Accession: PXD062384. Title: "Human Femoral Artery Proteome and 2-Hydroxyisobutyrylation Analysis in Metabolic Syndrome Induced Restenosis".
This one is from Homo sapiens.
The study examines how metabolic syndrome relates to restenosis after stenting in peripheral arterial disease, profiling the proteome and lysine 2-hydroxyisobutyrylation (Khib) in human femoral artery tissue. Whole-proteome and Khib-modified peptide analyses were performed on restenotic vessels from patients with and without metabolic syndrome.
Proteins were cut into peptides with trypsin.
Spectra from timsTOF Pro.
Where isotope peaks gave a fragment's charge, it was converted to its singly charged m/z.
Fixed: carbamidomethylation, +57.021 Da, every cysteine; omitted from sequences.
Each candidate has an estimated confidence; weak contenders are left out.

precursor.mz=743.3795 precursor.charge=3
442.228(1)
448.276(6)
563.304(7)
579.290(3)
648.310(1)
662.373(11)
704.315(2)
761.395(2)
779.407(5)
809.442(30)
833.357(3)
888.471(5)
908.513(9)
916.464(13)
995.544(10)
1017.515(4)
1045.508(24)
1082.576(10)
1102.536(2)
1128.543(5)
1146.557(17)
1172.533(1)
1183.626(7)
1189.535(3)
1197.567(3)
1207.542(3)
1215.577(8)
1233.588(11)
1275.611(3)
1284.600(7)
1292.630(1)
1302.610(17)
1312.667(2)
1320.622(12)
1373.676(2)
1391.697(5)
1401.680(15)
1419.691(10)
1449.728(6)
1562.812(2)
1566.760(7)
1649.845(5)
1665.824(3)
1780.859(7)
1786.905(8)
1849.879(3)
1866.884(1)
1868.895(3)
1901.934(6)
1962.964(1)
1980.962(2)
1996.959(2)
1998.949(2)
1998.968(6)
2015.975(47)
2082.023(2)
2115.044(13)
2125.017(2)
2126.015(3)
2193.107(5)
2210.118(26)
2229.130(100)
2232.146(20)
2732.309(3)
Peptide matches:
1. (+27.99)-LVSNHSLHETSSVFVDSLTK [0.60]
2. LVS(+27.99)NHSLHETSSVFVDSLTK [0.25]
Protein match: Filamin-A (FLNA, P21333) | Location: 2521-2540 | Species: Homo sapiens | Measured neutral mass: 2227.117 Da
Ion assignments, taking the likeliest candidate:
b4 442.228
y4 448.276
y5 563.304
b5 579.290
b6-H2O 648.310
y6 662.373
b7-H2O 761.395
b7 779.407
y7 809.442
a8 888.471
y8 908.513
b8 916.464
y9 995.544
a9 1017.515
b9 1045.508
y10 1082.576
b10-H2O 1128.543
b10 1146.557
y11 1183.626
b11-H2O 1215.577
b11 1233.588
a12 1292.630
b12-H2O 1302.610
y12 1312.667
b12 1320.622
a13 1391.697
b13-H2O 1401.680
b13 1419.691
y13 1449.728
y14 1562.812
b14 1566.760
y15 1649.845
b15 1665.824
b16 1780.859
y16 1786.905
b17-H2O 1849.879
b18-H2O 1962.964
b18 1980.962
b19 2082.023